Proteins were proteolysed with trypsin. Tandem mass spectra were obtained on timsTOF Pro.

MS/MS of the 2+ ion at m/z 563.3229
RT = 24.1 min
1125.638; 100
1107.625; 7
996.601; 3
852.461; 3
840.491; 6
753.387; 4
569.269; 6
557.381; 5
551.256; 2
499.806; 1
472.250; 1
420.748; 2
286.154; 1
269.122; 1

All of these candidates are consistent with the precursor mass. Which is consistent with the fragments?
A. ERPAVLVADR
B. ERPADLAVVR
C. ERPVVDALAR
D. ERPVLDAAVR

Answer: B

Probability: 99%
Peak assignments:
ion	m/z
y5	557.381
y8	840.491
y8++	420.748
y9	996.601
b2	286.154
b5	569.269
b7	753.387
b8	852.461
b2-NH3	269.122
b5-H2O	551.256
precursor	1125.638